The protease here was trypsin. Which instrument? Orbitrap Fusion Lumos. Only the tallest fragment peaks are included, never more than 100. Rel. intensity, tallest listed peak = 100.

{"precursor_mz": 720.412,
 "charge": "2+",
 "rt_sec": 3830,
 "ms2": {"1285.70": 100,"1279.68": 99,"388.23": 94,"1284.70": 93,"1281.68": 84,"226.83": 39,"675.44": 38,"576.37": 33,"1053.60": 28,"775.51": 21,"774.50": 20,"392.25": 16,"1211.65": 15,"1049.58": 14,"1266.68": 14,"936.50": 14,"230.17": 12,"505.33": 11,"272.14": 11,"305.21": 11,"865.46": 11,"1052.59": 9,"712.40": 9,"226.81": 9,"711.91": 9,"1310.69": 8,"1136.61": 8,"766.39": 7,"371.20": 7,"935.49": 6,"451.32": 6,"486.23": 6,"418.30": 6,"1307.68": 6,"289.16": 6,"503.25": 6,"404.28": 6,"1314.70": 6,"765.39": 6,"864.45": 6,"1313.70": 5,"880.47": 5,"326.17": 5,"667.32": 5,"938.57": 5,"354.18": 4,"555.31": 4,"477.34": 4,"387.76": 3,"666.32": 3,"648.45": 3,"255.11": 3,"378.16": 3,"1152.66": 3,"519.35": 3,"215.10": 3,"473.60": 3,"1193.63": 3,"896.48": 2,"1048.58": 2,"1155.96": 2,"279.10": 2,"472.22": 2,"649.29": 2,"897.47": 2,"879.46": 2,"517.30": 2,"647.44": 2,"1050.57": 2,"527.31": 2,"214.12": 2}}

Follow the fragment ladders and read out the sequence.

The precursor has m/z 720.412 and charge 2+, which gives a neutral mass of 1438.809 Da.

The y-ion series, read from the C-terminus, with a start of 19.018 (water plus a proton):
y2 289.16: +270.14 = a gap that could be N + R
y3 388.23: +99.07 = V
y4 503.25: +115.02 = D
y5 666.32: +163.07 = Y
y6 765.39: +99.07 = V
y7 864.45: +99.06 = V
y8 935.49: +71.04 = A
y9 1048.58: +113.09 = L/I
Last y ion to whole peptide (MH+): 391.24 = S with the terminal +304.21

b fragments, read from the N-terminus, starting with one proton (1.007):
b1 392.25: +391.24 = S with the terminal +304.21
b2 505.33: +113.08 = L/I
b3 576.37: +71.04 = A
b4 675.44: +99.07 = V
b5 774.50: +99.06 = V
b7 1052.59: +278.09 = a gap that could be D + Y, or F + M, or M + M(+15.99)
From the final b ion to the full peptide (MH+, water subtracted): 369.22 = a gap (residues unknown)

Combined: [TMTpro]-SLAVVYDV(270.14 Da). These steps give only the mass of each gap. Read L as L or I.

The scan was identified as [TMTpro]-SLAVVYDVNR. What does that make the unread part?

270.14: NR, 270.144 by calculation
Peptide mass: 1438.810 Da (calculated).

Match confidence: 99%
Fragment assignments:
289.16,y2+
388.23,y3+
503.25,y4+
666.32,y5+
765.39,y6+
864.45,y7+
935.49,y8+
1048.58,y9+
392.25,b1+
505.33,b2+
576.37,b3+
675.44,b4+
774.50,b5+
1052.59,b7+
272.14,y2-NH3+
371.20,y3-NH3+
486.23,y4-NH3+
649.29,y5-NH3+
477.34,a2+
647.44,a4+
378.16,int. VYD
305.21,intact tag